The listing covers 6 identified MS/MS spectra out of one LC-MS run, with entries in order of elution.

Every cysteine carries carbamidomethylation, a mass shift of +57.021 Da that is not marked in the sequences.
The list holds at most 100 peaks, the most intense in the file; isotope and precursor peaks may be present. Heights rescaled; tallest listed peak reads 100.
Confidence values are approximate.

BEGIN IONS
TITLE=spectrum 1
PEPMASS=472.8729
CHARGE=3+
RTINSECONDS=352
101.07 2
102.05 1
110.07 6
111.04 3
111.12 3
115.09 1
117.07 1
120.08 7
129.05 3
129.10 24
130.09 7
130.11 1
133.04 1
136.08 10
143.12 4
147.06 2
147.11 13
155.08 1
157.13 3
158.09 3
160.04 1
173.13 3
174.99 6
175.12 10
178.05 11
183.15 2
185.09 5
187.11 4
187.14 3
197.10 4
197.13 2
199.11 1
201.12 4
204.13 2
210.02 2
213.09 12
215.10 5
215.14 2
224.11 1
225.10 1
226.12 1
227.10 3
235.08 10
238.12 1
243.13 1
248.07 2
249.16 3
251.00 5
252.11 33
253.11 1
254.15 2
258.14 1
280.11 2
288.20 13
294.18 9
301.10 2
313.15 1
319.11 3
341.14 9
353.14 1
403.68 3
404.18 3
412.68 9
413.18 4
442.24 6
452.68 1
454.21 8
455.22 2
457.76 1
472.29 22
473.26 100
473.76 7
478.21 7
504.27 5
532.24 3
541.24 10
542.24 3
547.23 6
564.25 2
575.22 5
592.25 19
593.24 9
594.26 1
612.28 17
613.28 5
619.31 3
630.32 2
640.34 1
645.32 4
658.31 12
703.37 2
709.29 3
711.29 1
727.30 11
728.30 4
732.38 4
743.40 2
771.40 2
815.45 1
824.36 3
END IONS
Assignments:
* 102.05 = E immonium
* 110.07 = H immonium
* 120.08 = F immonium
* 129.10 = y1-H2O
* 130.09 = y1-NH3
* 130.11 = y1-H2O+i
* 133.04 = C(cam) immonium
* 147.11 = y1
* 185.09 = internal PD-CO
* 199.11 = internal PE-CO
* 213.09 = internal PD
* 224.11 = a2
* 227.10 = internal PE
* 235.08 = b2-NH3
* 248.07 = internal SC
* 252.11 = b2
* 253.11 = b2+i
* 294.18 = y2
* 301.10 = internal ASC-H2O
* 319.11 = internal ASC
* 341.14 = internal PEN
* 403.68 = y7-H2O^2
* 412.68 = y7^2
* 413.18 = y7^2+i
* 454.21 = y3
* 455.22 = y3+i
* 478.21 = b4
* 541.24 = y4
* 542.24 = y4+i
* 564.25 = a5
* 575.22 = b5-NH3
* 592.25 = b5
* 593.24 = b5+i
* 612.28 = y5
* 613.28 = y5+i
* 709.29 = y6-H2O
* 727.30 = y6
* 728.30 = y6+i
* 824.36 = y7
Likeliest peptide: NHPENPDASCFK at M+1
Conf.: 0.99
Runners-up: none close
Modifications: only the fixed ones | Formula: C59H86N18O21S | Calculated monoisotopic mass: 1414.5936 Da | Cleavages seen: 9 of 11 | Taxon: Dictyostelium discoideum | Neutral mass: 1415.597 Da (M+1 peak)

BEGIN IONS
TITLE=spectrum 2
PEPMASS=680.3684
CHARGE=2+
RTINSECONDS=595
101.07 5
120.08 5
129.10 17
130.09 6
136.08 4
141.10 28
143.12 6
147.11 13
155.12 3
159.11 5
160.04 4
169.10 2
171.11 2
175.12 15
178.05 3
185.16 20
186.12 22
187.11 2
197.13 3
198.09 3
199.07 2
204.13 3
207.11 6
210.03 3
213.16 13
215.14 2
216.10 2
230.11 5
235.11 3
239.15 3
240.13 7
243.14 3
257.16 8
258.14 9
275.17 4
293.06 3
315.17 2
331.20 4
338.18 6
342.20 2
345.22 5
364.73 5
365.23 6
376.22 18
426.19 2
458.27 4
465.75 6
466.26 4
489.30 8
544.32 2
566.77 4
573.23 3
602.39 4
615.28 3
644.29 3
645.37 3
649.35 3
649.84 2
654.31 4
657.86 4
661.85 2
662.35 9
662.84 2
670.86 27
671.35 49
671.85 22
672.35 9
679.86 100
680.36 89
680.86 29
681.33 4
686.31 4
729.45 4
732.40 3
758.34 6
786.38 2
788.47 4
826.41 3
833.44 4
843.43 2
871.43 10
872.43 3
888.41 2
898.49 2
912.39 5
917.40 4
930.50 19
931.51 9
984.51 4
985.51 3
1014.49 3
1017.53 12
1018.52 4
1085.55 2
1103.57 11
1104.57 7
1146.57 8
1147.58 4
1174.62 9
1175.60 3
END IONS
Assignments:
* 101.07 = Q immonium
* 175.12 = y1
* 185.16 = a2
* 213.16 = b2
* 342.20 = b3
* 465.75 = y8^2
* 466.26 = y8^2+i
* 544.32 = y4
* 645.37 = y5
* 670.86 = precursor-H2O^2
* 671.35 = precursor-NH3^2
* 671.85 = precursor-NH3^2+i
* 672.35 = precursor-NH3^2+2i
* 732.40 = y6
* 833.44 = y7
* 930.50 = y8
* 931.51 = y8+i
* 1017.53 = y9
* 1146.57 = y10
* 1147.58 = y10+i
Likeliest peptide: VLESPTSTLQQR at M+1
Conf.: 0.99
Runners-up: none close
Modifications: none | Formula: C57H99N17O21 | Calculated monoisotopic mass: 1357.7201 Da | Cleavages seen: 8 of 11 | Taxon: Dictyostelium discoideum | Neutral mass: 1358.722 Da (M+1 peak)

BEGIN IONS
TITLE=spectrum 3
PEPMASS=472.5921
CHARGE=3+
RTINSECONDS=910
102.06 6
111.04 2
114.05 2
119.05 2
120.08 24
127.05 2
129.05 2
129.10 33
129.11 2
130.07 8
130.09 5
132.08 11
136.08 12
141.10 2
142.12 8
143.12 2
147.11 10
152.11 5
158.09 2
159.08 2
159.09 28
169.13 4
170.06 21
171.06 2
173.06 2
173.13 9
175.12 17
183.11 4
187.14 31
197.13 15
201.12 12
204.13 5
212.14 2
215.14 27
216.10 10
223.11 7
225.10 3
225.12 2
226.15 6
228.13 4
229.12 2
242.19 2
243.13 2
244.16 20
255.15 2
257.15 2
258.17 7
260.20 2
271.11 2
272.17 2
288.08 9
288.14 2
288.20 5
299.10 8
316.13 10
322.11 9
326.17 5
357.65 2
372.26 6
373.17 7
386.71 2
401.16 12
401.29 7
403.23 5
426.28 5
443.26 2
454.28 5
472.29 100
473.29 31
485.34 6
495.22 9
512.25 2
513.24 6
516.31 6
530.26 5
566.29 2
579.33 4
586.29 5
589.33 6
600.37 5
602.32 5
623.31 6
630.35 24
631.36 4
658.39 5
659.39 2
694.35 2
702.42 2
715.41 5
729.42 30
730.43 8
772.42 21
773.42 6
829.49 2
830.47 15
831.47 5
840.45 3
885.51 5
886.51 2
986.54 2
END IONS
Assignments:
* 102.06 = E immonium
* 129.10 = y1-H2O
* 130.09 = y1-NH3
* 147.11 = y1
* 159.09 = W immonium
* 226.15 = y2-H2O
* 244.16 = y2
* 288.14 = a2
* 316.13 = b2
* 372.26 = y3
* 386.71 = y7^2
* 443.26 = y8^2
* 485.34 = y4
* 512.25 = b4-H2O
* 530.26 = b4
* 600.37 = y5
* 715.41 = y6
* 772.42 = y7
* 773.42 = y7+i
* 885.51 = y8
* 886.51 = y8+i
* 986.54 = y9
Likeliest peptide: WELTIGDDLKPK at M+1
Conf.: 0.99
Runners-up: none close
Modifications: none | Formula: C65H103N15O20 | Calculated monoisotopic mass: 1413.7504 Da | Cleavages seen: 10 of 11 | Taxon: Dictyostelium discoideum | Neutral mass: 1414.754 Da (M+1 peak)

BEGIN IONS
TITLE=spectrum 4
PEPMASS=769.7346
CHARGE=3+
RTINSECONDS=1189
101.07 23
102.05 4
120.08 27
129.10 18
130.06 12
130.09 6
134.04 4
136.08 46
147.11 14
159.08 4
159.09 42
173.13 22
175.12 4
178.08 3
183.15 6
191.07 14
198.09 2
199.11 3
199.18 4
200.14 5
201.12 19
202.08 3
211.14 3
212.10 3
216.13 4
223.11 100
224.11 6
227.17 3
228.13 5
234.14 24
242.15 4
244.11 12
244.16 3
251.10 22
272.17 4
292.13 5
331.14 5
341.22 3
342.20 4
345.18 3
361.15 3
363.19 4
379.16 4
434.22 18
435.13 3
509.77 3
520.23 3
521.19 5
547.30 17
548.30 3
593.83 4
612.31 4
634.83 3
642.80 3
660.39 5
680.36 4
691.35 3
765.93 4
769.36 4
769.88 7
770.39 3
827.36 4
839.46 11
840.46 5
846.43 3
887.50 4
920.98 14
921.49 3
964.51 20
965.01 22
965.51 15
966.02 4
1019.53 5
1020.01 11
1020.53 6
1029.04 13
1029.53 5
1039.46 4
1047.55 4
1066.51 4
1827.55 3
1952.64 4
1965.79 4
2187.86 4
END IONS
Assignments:
* 101.07 = Q immonium
* 102.05 = E immonium
* 120.08 = F immonium
* 129.10 = y1-H2O
* 130.09 = y1-NH3
* 136.08 = Y immonium
* 147.11 = y1
* 199.18 = internal LI-CO
* 200.14 = internal LN-CO
* 212.10 = internal PN
* 216.13 = y2-H2O
* 223.11 = a2
* 224.11 = a2+i
* 227.17 = internal LI
* 228.13 = internal LN
* 234.14 = y2
* 251.10 = b2
* 292.13 = internal YQ
* 345.18 = y3-H2O
* 361.15 = b3-H2O
* 363.19 = y3
* 379.16 = b3
* 434.22 = y4
* 547.30 = y5
* 548.30 = y5+i
* 660.39 = y6
* 765.93 = y13^2
* 839.46 = y14^2
* 887.50 = y8
* 920.98 = y15^2
* 921.49 = y15^2+i
* 964.51 = y16^2
* 965.01 = y16^2+i
* 965.51 = y16^2+2i
* 966.02 = y16^2+3i
* 1019.53 = y17-H2O^2
* 1020.01 = y17-NH3^2
Likeliest peptide: SYQSYFRPNYLNLILAESK at M+1
Conf.: 0.99
Runners-up: none close
Modifications: none | Formula: C107H160N26O31 | Calculated monoisotopic mass: 2305.1743 Da | Cleavages seen: 12 of 18 | Taxon: Dictyostelium discoideum | Neutral mass: 2306.182 Da (M+1 peak)

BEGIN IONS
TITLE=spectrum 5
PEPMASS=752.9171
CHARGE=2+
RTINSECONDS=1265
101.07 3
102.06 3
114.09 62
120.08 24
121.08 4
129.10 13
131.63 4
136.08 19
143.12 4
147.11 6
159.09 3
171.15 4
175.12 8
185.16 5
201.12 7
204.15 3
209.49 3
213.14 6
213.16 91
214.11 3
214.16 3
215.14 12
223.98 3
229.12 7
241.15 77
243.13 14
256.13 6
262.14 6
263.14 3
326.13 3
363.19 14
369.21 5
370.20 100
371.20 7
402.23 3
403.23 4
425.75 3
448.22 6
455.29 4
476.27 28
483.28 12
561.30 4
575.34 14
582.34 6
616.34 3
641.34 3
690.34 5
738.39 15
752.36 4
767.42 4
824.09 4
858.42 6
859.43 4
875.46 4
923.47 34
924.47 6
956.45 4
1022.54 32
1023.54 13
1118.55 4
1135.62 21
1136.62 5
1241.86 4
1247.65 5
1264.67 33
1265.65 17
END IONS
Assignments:
* 102.06 = E immonium
* 114.09 = a1
* 129.10 = y1-H2O
* 136.08 = Y immonium
* 147.11 = y1
* 201.12 = internal VE-CO
* 213.16 = a2
* 215.14 = internal LT
* 229.12 = internal VE
* 241.15 = b2
* 243.13 = internal EI
* 262.14 = y2
* 263.14 = internal YV
* 363.19 = y3
* 370.20 = b3
* 371.20 = b3+i
* 448.22 = internal VNAY
* 455.29 = a4
* 476.27 = y4
* 483.28 = b4
* 575.34 = y5
* 582.34 = b5
* 738.39 = y6
* 767.42 = b7
* 923.47 = y8
* 924.47 = y8+i
* 1022.54 = y9
* 1023.54 = y9+i
* 1135.62 = y10
* 1136.62 = y10+i
* 1247.65 = y11-NH3
* 1264.67 = y11
Likeliest peptide: [Acetyl]-VVEIVNAYVLTDK
Conf.: 0.85
Runners-up: none close
Modifications: acetylation on the N-terminus | Formula: C69H113N15O22 | Calculated monoisotopic mass: 1503.8185 Da | Error: +0.8 ppm | Cleavages seen: 10 of 12 | Taxon: Dictyostelium discoideum | Neutral mass: 1503.820 Da

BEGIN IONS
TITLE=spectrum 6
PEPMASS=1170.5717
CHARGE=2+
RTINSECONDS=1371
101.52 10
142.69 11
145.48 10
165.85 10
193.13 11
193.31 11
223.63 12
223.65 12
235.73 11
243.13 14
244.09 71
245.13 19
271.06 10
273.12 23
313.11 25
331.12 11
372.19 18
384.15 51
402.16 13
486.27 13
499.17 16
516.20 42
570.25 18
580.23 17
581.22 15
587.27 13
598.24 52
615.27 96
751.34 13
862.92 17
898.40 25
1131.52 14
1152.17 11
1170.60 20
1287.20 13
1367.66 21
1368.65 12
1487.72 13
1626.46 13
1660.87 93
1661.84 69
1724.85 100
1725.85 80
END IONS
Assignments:
* 244.09 = b2
* 245.13 = y2-NH3
* 273.12 = internal SAN
* 313.11 = b3-H2O
* 331.12 = b3
* 372.19 = internal SANV
* 384.15 = b4-H2O
* 402.16 = b4
* 486.27 = internal PFIQ
* 499.17 = b5-NH3
* 516.20 = b5
* 587.27 = a6
* 598.24 = b6-NH3
* 615.27 = b6
* 751.34 = y6
* 898.40 = y7
* 1367.66 = y11
* 1368.65 = y11+i
* 1660.87 = y14-CH4SO
* 1724.85 = y14
* 1725.85 = y14+i
Likeliest peptide: NESANVPFIQDLLFNEM[Oxidation]VSR at M+1
Conf.: 0.90
Runners-up: none close
Modifications: oxidation on M17 | Formula: C102H159N27O34S | Calculated monoisotopic mass: 2338.1263 Da | Cleavages seen: 8 of 19 | Taxon: Dictyostelium discoideum | Neutral mass: 2339.129 Da (M+1 peak)

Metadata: Organisms in this study: Dictyostelium discoideum and Salmonella enterica subsp. enterica serovar Typhimurium str. 14028S. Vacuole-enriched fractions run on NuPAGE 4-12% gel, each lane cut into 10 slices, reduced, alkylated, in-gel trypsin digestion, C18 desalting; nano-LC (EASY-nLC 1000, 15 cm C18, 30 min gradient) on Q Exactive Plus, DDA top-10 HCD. The protein sample was treated with trypsin for digestion. Fragmented by HCD.